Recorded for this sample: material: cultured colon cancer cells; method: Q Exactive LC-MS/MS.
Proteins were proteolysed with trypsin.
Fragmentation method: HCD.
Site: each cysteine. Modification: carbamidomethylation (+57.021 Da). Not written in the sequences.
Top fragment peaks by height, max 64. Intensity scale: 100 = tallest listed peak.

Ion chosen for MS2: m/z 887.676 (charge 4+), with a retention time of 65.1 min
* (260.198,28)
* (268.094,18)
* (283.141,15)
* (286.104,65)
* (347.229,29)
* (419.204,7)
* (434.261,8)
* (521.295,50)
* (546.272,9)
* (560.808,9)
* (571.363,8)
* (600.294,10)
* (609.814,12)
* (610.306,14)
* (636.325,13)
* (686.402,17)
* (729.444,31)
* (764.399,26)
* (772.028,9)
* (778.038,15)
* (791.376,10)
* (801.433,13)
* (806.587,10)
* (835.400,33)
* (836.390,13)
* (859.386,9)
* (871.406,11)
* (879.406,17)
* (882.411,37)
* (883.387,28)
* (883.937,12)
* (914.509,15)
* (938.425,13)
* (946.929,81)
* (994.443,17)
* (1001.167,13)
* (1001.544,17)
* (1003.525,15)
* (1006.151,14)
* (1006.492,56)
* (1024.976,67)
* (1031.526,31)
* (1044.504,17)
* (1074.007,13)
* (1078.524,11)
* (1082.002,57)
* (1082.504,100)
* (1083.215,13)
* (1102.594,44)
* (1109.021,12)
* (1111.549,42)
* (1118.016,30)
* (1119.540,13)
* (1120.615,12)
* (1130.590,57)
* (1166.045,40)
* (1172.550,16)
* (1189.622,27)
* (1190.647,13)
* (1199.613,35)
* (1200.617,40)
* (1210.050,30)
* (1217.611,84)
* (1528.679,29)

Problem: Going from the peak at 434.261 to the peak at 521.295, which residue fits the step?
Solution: Difference 87.034, in line with serine (S) (residue mass 87.032).

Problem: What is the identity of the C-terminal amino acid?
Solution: Lysine (K)

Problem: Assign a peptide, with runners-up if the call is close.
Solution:
* DTSLDFRPVVSPANGVEGVRVDQDDDQDSSSLK: very high, 99%

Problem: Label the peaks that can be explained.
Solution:
260.20 → y2+
283.14 → internal PAN
286.10 → b3-H2O+
347.23 → y3+
419.20 → internal DFR
434.26 → y4+
521.30 → y5+
636.33 → y6+
835.40 → b7+
879.41 → y8+
882.41 → y16++
883.94 → b17-H2O++
938.43 → y17-NH3++
946.93 → y17++
994.44 → y9+
1003.53 → a9+
1006.15 → y28+++
1024.98 → y19++
1031.53 → b9+
1044.50 → y29+++
1082.00 → y20++
1082.50 → y20++ iso1
1102.59 → a10+
1130.59 → b10+
1166.05 → y22++
1189.62 → a11+
1199.61 → b11-H2O+
1200.62 → b11-H2O+ iso1
1217.61 → b11+

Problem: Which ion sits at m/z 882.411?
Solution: m/z 882.411 is identified as y16++, representing the last 16 residues (GVRVDQDDDQDSSSLK), charge 2+.

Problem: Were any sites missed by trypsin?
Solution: Uncut after R20; total 1.

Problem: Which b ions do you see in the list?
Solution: b7, b9, b10 and b11.

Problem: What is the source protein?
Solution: RING finger protein 214 (RNF214, Q8ND24), residues 166 to 198.